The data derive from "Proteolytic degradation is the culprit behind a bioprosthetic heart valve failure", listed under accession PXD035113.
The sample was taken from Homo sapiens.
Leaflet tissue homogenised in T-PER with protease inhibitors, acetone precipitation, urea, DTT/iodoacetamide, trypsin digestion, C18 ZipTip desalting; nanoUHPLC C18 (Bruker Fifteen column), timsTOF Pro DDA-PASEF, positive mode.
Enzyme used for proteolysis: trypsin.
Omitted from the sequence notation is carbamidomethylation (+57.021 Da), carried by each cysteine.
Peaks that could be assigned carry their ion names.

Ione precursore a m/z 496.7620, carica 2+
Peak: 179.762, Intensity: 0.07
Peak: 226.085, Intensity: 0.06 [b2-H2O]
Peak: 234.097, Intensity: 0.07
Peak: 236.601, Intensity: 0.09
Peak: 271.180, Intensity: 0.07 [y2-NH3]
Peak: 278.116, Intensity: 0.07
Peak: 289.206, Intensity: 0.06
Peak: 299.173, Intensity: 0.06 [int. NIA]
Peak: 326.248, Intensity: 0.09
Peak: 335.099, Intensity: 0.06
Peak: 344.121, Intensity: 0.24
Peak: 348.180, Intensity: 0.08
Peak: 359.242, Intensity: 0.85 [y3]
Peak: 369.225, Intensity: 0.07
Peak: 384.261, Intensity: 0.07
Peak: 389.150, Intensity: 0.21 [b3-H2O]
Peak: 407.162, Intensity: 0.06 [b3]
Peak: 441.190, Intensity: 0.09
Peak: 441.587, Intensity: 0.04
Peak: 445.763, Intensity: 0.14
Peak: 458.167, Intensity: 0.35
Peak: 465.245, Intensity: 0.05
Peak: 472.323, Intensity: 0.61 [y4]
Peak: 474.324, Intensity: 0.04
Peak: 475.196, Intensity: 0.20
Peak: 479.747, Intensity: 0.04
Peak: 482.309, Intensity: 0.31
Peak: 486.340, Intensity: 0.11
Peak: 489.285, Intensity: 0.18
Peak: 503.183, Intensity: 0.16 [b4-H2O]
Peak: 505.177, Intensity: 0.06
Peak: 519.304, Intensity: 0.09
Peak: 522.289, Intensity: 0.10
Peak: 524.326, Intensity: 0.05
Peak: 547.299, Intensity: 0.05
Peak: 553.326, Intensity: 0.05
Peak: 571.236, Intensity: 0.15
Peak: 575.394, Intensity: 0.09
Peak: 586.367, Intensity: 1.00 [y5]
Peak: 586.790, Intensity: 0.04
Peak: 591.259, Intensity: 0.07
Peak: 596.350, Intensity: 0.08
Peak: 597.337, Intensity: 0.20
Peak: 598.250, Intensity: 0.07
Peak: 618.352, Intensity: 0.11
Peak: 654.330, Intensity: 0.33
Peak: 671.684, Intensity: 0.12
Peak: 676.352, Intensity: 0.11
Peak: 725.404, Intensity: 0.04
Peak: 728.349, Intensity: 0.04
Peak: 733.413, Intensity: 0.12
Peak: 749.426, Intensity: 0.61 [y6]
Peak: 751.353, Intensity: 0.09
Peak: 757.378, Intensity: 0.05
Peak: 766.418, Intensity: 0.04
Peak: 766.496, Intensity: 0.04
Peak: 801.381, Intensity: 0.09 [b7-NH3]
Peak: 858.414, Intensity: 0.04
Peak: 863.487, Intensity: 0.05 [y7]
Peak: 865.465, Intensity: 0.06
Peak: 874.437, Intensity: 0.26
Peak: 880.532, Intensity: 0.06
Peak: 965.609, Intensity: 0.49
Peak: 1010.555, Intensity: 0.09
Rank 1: ENYNIALR 99%
Modifications: none
Calculated mass: 991.5087 Da
Explained intensity: 40%
Backbone bonds with an ion: 5 of 7
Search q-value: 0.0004
Precursor neutral mass: 991.509 Da
Order not fixed by the main ion series: A6-R8